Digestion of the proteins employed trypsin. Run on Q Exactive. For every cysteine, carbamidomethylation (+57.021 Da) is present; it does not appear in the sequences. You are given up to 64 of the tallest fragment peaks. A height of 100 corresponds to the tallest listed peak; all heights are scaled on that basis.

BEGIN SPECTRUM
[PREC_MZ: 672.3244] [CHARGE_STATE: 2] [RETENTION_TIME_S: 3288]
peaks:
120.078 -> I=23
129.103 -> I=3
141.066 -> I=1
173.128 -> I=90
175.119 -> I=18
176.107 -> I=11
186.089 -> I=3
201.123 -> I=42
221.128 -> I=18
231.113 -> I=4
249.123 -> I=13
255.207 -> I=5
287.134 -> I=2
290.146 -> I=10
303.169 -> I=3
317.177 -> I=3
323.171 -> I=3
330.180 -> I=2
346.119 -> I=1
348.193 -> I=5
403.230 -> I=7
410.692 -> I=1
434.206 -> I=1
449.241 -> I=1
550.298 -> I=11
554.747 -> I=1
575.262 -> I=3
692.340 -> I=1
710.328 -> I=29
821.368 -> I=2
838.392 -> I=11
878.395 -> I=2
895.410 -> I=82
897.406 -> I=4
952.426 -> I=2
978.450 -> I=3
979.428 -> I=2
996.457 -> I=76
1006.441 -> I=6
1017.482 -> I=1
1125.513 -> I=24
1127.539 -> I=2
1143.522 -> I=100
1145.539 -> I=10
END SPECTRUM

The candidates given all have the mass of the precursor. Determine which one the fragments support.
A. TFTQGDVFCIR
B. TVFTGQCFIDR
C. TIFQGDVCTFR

(B)
Matched b and y ion counts: 2 for A, 12 for B and 1 for C.

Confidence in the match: almost certain, 99%
Marked peaks: 175.119 [y1] | 290.146 [y2] | 403.230 [y3] | 550.298 [y4] | 710.328 [y5] | 838.392 [y6] | 895.410 [y7] | 996.457 [y8] | 1143.522 [y9] | 201.123 [b2] | 348.193 [b3] | 449.241 [b4] | 821.368 [y6-NH3] | 410.692 [y6-H2O²⁺] | 978.450 [y8-H2O] | 979.428 [y8-NH3] | 1125.513 [y9-H2O] | 330.180 [b3-H2O] | 173.128 [a2] | 186.089 [internal-GQ] | 221.128 [internal-FT-CO] | 231.113 [internal-FT-H2O] | 249.123 [internal-FT] | 287.134 [internal-TGQ] | 346.119 [internal-GQC] | 434.206 [internal-FTGQ]